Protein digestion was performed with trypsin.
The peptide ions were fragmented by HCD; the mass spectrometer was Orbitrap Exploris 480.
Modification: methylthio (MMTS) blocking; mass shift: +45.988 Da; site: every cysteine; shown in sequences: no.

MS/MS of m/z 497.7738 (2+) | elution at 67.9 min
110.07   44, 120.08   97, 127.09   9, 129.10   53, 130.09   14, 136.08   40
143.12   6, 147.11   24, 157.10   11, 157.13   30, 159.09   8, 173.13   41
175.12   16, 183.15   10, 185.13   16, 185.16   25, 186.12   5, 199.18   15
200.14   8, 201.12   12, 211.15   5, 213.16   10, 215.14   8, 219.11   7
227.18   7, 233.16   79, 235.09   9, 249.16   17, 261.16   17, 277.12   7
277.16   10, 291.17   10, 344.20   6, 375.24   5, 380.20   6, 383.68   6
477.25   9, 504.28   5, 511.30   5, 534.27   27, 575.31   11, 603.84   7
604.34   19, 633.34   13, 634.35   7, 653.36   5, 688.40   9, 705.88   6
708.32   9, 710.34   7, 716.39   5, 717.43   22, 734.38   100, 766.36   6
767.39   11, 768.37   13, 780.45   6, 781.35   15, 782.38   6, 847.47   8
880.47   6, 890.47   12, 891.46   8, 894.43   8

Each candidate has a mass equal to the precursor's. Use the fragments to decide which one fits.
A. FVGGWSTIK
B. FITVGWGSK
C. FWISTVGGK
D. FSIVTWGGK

B

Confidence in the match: confident, 99%
Labelled peaks:
y7: 734.38
immonium F: 120.08
a2: 233.16
y1-H2O: 129.10
y5: 534.27
y1: 147.11
b2: 261.16
y1-NH3: 130.09
y6: 633.34
y3: 291.17
y4: 477.25
y8: 847.47
immonium W: 159.09
b3-H2O: 344.20